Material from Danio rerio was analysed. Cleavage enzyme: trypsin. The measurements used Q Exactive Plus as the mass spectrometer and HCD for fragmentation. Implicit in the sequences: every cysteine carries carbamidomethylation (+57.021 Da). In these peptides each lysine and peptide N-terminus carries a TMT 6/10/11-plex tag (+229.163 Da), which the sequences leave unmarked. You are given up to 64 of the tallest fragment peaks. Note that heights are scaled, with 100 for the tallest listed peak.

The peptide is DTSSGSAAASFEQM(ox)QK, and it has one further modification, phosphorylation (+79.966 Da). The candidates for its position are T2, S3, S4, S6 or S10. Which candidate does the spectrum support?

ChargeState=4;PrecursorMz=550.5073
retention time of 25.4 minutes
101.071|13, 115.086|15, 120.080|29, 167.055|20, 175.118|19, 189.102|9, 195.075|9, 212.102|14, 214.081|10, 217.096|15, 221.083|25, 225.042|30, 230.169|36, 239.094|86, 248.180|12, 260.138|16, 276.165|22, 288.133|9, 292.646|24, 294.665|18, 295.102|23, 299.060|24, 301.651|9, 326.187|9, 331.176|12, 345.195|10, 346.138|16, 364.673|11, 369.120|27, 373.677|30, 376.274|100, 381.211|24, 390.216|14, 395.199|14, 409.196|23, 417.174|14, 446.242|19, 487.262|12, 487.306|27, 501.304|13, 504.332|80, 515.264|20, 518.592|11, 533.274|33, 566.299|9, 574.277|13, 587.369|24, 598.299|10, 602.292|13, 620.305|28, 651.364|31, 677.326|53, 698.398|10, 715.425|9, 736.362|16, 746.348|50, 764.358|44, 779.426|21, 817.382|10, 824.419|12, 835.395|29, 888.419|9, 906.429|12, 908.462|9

With the modification on S10 there is a fit to b6 at 764.358, b7 at 835.395 and b8 at 906.429; with it on S6 there is not. The ions b5 at 677.326, b6 at 764.358 and b7 at 835.395 fit S10 and not S4. The ions b3 at 533.274, b5 at 677.326 and b6 at 764.358 fit S10 and not S3. So it is S10: DTSSGSAAAS(ph)FEQM(ox)QK.

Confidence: 0.99
Annotated peaks:
ion	m/z
imm. Q	101.071
imm. F	120.080
intact tag	230.169
y3^2	326.187
b1	345.195
y1	376.274
y4^2	390.216
b2	446.242
y2-NH3	487.306
y2	504.332
b3-H2O	515.264
b3	533.274
y3-CH4SO	587.369
y8-H3PO4^2	598.299
b4-H2O	602.292
b4	620.305
y3	651.364
b5	677.326
y4-CH4SO	715.425
a6	736.362
b6-H2O	746.348
b6	764.358
y4	779.426
b7-H2O	817.382
b7	835.395
b8-H2O	888.419
b8	906.429
y5	908.462